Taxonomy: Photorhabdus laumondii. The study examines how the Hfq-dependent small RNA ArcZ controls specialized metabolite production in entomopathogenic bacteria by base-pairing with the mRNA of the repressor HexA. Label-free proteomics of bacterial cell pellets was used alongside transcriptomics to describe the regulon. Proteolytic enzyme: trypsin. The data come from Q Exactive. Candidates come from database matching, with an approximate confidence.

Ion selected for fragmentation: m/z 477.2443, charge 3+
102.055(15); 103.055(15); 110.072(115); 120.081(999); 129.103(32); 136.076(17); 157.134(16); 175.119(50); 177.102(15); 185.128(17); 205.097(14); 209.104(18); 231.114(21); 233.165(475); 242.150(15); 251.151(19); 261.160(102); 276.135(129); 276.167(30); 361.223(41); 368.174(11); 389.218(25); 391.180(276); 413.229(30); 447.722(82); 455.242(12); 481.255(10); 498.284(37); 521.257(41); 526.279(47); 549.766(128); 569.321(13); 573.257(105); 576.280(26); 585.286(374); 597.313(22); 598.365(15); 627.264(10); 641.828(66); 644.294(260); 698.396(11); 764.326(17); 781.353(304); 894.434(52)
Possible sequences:
#1 FLAGFIHAC[+57.0215]HTR	very high
Share of listed intensity explained: 94% | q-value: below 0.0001 | Protein match: Homoserine kinase (thrB, Q7N8Z5) | Organism: Photorhabdus laumondii | Order not fixed by the main ion series: none
Fragment matches:
102.055(15) [unassigned]; 103.055(15) [unassigned]; 110.072(115) [imm(H)]; 120.081(999) [imm(F)]; 129.103(32) [unassigned]; 136.076(17) [unassigned]; 157.134(16) [LA-CO internal]; 175.119(50) [y1]; 177.102(15) [GF-CO internal]; 185.128(17) [LA internal]; 205.097(14) [GF internal]; 209.104(18) [HA internal]; 231.114(21) [unassigned]; 233.165(475) [a2]; 242.150(15) [LAG internal]; 251.151(19) [IH internal]; 261.160(102) [b2]; 276.135(129) [AGF internal]; 276.167(30) [y2]; 361.223(41) [a4]; 368.174(11) [unassigned]; 389.218(25) [b4]; 391.180(276) [y6(2+)]; 413.229(30) [y3]; 447.722(82) [y7(2+)]; 455.242(12) [GFIH internal]; 481.255(10) [unassigned]; 498.284(37) [unassigned]; 521.257(41) [y8(2+)]; 526.279(47) [unassigned]; 549.766(128) [y9(2+)]; 569.321(13) [unassigned]; 573.257(105) [y4]; 576.280(26) [y10-H2O(2+)]; 585.286(374) [y10(2+)]; 597.313(22) [unassigned]; 598.365(15) [unassigned]; 627.264(10) [y5-NH3]; 641.828(66) [y11(2+)]; 644.294(260) [y5]; 698.396(11) [unassigned]; 764.326(17) [y6-NH3]; 781.353(304) [y6]; 894.434(52) [y7]